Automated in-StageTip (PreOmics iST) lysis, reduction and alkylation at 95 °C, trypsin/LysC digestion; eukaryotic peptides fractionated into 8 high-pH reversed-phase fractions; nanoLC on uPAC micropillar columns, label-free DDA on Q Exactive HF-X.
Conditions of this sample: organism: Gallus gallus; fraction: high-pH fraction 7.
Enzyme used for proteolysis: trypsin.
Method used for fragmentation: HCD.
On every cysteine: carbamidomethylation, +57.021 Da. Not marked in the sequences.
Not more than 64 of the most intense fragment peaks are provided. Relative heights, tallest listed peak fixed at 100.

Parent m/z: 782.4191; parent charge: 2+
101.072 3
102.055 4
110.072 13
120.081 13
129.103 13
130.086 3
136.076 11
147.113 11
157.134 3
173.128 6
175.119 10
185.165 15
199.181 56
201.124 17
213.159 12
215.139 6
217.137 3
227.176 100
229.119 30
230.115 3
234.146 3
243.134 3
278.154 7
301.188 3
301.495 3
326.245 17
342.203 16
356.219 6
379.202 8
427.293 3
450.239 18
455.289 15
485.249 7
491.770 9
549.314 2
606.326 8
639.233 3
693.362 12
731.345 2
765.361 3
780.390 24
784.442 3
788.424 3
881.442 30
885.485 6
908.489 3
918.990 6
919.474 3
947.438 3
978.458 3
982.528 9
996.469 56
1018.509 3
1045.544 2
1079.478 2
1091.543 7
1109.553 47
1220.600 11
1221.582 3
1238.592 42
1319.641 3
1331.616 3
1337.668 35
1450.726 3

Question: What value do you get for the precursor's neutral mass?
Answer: 1562.824 Da, which is the difference m/z − 1.00728 multiplied by 2.

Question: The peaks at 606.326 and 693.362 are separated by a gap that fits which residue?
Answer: That is a gap of 87.036, so it matches serine (S) (residue mass 87.032).

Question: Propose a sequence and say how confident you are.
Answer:
#1 ILVELDTSSGVATMK | confident, 99%

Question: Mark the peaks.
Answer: y1 at 147.113 | y2 at 278.154 | y3 at 379.202 | y4 at 450.239 | y5 at 549.314 | y6 at 606.326 | y7 at 693.362 | y8 at 780.390 | y9 at 881.442 | y10 at 996.469 | y11 at 1109.553 | y12 at 1238.592 | y13 at 1337.668 | b2 at 227.176 | b3 at 326.245 | b4 at 455.289 | b7 at 784.442 | y1-H2O at 129.103 | y1-NH3 at 130.086 | y10-H2O at 978.458 | y11-H2O at 1091.543 | y12-H2O at 1220.600 | y12-NH3 at 1221.582 | y13-H2O at 1319.641 | a2 at 199.181 | a4 at 427.293 | internal LV-CO at 185.165 | internal VE-CO at 201.124 | internal LV at 213.159 | internal EL-CO at 215.139 | internal VE at 229.119 | internal EL at 243.134 | internal LVE at 342.203 | imm. E at 102.055

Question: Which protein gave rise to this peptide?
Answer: Enoyl-CoA delta isomerase 1, mitochondrial (ECI1, A0A8V0YYX3, Gallus gallus), residues 83 to 97.

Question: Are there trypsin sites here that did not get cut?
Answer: Missed cleavages: none.